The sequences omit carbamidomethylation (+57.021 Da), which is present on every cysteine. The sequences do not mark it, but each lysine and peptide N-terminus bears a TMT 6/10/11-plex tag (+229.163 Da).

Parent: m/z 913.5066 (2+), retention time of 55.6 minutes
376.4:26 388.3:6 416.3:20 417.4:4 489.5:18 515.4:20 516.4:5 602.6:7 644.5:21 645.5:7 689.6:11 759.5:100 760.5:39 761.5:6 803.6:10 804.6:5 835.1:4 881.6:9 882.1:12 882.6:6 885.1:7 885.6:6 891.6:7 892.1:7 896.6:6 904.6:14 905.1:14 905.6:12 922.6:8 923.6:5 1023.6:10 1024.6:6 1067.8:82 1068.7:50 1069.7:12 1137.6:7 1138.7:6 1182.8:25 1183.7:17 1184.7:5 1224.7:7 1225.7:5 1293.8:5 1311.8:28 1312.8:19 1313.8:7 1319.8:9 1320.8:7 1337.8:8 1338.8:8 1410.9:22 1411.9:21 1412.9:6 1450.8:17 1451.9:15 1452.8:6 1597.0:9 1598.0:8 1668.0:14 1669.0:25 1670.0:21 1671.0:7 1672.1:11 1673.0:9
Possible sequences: {"EEGIVM[Oxidation]YAVGVGK": "fairly confident"}
Molecular formula: C76[13C]8H138N16[15N]2O24S; Calculated mass: 1825.0061 Da
Identified fragments:
376.4: y1
759.5: y6
922.6: y7
1067.8: b7
1450.8: b12
416.3: y2-NH3
515.4: y3-NH3
417.4: y2-NH3 isotope
516.4: y3-NH3 isotope
760.5: y6 isotope
923.6: y7 isotope
1068.7: b7 isotope
1451.9: b12 isotope

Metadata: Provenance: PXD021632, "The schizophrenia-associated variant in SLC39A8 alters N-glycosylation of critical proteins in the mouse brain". The study asks whether the schizophrenia-associated A391T variant of the manganese transporter SLC39A8 changes protein N-glycosylation in the brain, using homozygous knock-in mice compared with wild type. Cortex N-glycopeptides from several mice were enriched, TMT-labelled, pooled and fractionated by high-pH reversed phase. These runs are fractions of one multiplexed pool. The sample: organism: Mus musculus; material: cerebral cortex; time: adult; extract: N-glycopeptides (HILIC and multi-lectin enrichment, PNGase F deglycosylated); fraction: 11. For digestion, trypsin was used. Spectra were recorded on Orbitrap Fusion Lumos using CID fragmentation. The fragment scans are low resolution (about ±0.5 m/z).